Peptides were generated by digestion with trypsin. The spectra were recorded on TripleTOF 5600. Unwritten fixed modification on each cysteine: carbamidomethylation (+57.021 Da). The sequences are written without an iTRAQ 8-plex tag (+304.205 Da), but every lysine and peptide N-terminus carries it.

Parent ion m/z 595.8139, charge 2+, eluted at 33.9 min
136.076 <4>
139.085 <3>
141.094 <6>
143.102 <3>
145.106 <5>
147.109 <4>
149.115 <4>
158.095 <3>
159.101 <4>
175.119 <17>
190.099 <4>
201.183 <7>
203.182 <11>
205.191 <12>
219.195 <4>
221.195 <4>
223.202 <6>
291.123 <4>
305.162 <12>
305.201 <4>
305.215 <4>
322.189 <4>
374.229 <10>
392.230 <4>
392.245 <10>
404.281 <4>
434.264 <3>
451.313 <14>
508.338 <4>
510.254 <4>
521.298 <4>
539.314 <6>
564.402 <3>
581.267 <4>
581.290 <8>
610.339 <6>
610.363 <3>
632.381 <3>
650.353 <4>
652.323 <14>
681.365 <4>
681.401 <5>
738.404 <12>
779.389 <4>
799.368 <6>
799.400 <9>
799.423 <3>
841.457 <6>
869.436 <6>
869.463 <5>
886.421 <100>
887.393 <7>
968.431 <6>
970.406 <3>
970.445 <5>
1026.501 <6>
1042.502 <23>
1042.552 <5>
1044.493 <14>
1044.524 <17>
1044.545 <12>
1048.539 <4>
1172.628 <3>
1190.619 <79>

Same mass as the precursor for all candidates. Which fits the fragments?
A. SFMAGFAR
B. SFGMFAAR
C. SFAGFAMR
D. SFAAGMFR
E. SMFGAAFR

SFAAGMFR, option D. Matching the b and y ions to the spectrum gives 5 for A, 5 for B, 7 for C, 11 for D and 5 for E.

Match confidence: 99%
Ions assigned:
175.119: y1
322.189: y2
510.254: y4
581.290: y5
652.323: y6
799.400: y7
392.245: b1
539.314: b2
610.339: b3
738.404: b5
869.436: b6
158.095: y1-NH3
305.162: y2-NH3
521.298: b2-H2O
841.457: a6
305.215: cleaved tag